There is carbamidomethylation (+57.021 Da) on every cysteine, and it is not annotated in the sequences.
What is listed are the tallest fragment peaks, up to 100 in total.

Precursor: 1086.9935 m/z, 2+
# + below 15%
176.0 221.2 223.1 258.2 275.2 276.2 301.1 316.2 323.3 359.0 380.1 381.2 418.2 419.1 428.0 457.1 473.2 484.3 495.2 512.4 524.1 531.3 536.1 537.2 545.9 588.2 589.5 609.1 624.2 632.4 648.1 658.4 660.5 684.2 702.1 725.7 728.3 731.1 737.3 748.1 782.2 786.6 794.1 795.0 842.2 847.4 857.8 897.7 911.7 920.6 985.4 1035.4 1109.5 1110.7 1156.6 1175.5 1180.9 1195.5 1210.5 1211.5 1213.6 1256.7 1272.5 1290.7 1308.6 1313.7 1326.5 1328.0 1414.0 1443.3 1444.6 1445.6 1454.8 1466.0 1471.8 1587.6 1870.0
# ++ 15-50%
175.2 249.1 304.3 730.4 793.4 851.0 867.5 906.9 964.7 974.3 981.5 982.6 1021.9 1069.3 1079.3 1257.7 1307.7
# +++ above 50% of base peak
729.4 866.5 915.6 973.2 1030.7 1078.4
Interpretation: IN[Deamidated]N[Deamidated]EDNSQFKDHPTLNER, 98%
Modified residues: deamidation on N2 and deamidation on N3; Calculated monoisotopic mass: 2171.9720 Da; Precursor error: +0.2 ppm; Explained intensity: 61%; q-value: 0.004; Protein match: Serine/threonine-protein kinase tousled-like 1 (TLK1, Q9UKI8); Neutral mass: 2171.972 Da; Residues whose order the peaks leave open: S7-Q8
Fragment assignments: 973.2: y16^2 | 1078.4: parent-H2O^2 | 866.5: y7 | 1030.7: y17^2 | 915.6: y15^2 | 729.4: y6 | 981.5: y8 | 730.4: y6 M+1 | 867.5: y7 M+1 | 793.4: y13^2 | 851.0: y14^2 | 1307.7: b11 | 982.6: y8 M+1 | 304.3: y2 | 175.2: y1 | 1109.5: y9 | 531.3: y4 | 1308.6: b11 M+1 | 842.2: y14-H2O^2 | 1256.7: y10 | 418.2: y3 | 588.2: b5 | 1110.7: y9 M+1 | 1444.6: b12 | 1175.5: b10-NH3 | 1454.8: y12-NH3 | 1290.7: b11-NH3 | 1471.8: y12 | 632.4: y5 | 316.2: a3 | 1445.6: b12 M+1 | 1870.0: b16 | 473.2: b4

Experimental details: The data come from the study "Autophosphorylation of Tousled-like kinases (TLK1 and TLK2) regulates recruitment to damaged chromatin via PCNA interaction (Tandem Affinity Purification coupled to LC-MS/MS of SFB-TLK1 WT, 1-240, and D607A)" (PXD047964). The specimen is from Homo sapiens. Proteins were digested with trypsin. Spectrometer: Orbitrap Fusion Lumos. Fragments were measured at unit resolution, so match them within 0.5 m/z.